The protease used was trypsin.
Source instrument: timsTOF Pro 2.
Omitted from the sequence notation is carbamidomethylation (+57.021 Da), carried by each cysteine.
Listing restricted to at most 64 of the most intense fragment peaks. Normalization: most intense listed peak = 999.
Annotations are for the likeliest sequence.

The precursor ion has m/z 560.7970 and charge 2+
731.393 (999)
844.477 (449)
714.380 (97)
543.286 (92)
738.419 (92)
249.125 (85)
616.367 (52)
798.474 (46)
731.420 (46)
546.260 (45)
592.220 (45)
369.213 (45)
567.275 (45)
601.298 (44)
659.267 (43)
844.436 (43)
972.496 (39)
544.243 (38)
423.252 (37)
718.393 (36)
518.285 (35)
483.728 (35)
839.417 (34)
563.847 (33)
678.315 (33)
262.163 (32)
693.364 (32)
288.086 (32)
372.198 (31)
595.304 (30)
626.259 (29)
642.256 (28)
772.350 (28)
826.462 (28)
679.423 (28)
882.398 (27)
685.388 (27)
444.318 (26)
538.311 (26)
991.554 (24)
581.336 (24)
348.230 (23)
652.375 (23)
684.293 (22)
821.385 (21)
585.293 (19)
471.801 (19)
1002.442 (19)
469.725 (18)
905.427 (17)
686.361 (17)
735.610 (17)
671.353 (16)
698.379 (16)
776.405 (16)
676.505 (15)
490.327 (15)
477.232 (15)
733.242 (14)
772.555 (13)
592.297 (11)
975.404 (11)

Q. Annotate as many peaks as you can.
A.
m/z 444.32: y4
m/z 616.37: y6 +GD
m/z 731.39: y7 +N[Deamidated]
m/z 844.48: y8 +L
m/z 991.55: y9 +F
m/z 826.46: y8-H2O
m/z 544.24: b5-H2O
m/z 659.27: b6-H2O
m/z 772.35: b7-H2O
m/z 249.13: a2

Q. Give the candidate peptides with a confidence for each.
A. EFLN[Deamidated]GDLIAK (prob. 0.99)